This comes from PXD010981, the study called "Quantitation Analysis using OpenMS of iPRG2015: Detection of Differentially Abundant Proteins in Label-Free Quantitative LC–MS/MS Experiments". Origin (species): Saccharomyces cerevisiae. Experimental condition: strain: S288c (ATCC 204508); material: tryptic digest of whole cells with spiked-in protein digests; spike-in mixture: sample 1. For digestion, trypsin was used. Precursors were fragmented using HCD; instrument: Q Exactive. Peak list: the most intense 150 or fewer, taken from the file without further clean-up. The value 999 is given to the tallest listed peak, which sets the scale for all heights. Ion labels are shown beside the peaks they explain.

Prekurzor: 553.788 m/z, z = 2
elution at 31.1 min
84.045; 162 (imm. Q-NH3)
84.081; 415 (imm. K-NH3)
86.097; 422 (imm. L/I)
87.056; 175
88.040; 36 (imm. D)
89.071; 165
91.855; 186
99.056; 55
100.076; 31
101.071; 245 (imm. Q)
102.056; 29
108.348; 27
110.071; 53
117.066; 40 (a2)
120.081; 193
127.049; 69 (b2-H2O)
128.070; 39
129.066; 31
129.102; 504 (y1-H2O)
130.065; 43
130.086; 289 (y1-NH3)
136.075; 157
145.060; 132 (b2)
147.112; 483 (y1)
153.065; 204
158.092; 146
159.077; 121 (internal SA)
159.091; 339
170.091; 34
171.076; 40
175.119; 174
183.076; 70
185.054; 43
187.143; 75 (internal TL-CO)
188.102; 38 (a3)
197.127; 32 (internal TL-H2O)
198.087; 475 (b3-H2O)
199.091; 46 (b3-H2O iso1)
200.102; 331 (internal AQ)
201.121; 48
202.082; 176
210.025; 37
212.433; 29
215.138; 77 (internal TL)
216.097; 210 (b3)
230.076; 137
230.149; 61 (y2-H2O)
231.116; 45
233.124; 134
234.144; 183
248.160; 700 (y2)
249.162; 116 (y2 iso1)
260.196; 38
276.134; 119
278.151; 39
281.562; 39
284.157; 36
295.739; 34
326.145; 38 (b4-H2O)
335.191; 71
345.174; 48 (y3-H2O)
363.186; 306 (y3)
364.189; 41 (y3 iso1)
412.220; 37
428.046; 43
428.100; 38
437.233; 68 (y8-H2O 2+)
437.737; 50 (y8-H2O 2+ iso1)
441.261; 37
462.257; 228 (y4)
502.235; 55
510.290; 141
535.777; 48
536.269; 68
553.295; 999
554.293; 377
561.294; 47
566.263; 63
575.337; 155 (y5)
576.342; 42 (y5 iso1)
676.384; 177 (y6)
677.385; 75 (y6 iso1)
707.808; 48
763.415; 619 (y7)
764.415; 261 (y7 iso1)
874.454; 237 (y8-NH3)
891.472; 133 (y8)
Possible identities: {"GSAQSTLVDTK": 0.99}
Chemical formula: C45H79N13O19; Monoisotopic mass: 1105.5615 Da; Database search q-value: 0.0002; Protein match: Flippase kinase 1 (FPK1, P53739); Residues: 656-666